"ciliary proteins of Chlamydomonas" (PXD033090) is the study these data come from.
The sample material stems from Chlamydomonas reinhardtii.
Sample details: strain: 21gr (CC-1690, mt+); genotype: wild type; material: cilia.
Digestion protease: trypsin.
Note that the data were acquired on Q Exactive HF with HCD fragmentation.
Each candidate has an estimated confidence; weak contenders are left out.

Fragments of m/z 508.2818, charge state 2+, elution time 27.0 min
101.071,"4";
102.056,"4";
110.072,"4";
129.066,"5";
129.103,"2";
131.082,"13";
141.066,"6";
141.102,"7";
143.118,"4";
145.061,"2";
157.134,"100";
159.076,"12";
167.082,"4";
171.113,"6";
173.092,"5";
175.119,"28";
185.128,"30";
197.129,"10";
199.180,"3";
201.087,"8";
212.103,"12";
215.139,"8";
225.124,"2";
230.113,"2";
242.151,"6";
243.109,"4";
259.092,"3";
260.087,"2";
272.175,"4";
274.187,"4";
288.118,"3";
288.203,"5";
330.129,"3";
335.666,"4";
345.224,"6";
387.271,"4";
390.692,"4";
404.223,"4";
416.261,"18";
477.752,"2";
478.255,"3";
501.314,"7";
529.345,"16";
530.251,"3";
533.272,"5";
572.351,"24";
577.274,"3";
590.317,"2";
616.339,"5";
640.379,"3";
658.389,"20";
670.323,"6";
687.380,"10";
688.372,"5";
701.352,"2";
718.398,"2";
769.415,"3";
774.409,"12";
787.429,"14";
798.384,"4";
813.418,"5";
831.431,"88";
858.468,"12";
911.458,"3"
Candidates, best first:
#1 ALGSDANVIR - 99%
PTMs: none | Elemental formula: C42H74N14O15 | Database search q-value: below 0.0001 | Species: Chlamydomonas reinhardtii | Precursor neutral mass: 1014.549 Da
Peak annotations: 143.118: internal LG-CO; 145.061: internal GS; 157.134: a2; 171.113: internal LG; 175.119: y1; 185.128: b2; 242.151: b3; 260.087: internal GSD; 288.203: y2; 387.271: y3; 501.314: y4; 572.351: y5; 687.380: y6; 774.409: y7; 813.418: y8-H2O; 831.431: y8
Probably co-isolated: ASAEELAAVR (2+, m/z 508.77): 159.076: b2; 230.113: b3; 274.187: y2; 345.224: y3; 416.261: y4; 529.345: y5; 658.389: y6; 787.429: y7; 858.468: y8